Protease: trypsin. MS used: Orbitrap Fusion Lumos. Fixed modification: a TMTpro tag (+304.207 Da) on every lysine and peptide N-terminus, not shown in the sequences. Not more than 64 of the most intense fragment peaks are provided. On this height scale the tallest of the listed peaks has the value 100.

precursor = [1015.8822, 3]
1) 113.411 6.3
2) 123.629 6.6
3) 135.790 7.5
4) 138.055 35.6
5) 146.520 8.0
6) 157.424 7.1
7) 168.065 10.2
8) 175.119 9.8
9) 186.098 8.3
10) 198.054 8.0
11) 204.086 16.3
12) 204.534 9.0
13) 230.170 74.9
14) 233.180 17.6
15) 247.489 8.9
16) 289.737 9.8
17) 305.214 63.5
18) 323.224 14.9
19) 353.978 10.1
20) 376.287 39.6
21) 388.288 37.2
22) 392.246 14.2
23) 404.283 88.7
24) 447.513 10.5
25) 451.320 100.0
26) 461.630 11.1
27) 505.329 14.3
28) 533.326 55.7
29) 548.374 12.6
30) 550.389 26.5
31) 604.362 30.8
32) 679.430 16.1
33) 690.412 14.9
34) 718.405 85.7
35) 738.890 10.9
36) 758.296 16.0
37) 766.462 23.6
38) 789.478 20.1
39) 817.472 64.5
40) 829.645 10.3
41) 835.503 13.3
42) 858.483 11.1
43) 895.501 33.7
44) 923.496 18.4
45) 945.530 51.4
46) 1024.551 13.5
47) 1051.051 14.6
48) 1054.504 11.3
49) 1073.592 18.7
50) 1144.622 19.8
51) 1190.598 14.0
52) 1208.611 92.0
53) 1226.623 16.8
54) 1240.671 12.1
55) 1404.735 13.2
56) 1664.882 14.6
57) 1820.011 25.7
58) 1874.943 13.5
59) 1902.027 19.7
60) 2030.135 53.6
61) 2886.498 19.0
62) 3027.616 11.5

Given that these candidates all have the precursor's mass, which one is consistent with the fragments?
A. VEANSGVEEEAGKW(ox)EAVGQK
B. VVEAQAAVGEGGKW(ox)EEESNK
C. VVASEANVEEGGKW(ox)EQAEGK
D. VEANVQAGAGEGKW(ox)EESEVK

D
Per candidate, the matched b and y ions number 5 for A, 2 for B, 2 for C and 18 for D.

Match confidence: very likely, 90%
Assignments: {"451.320": "y1+", "550.389": "y2+", "679.430": "y3+", "766.462": "y4+", "895.501": "y5+", "1024.551": "y6+", "1226.623": "y7+", "858.483": "y9++", "1051.051": "y14++", "404.283": "b1+", "533.326": "b2+", "604.362": "b3+", "718.405": "b4+", "817.472": "b5+", "945.530": "b6+", "1073.592": "b8+", "1144.622": "b9+", "1820.011": "b13+", "1208.611": "y7-H2O+", "376.287": "a1+", "505.329": "a2+", "690.412": "a4+", "789.478": "a5+", "305.214": "whole tag"}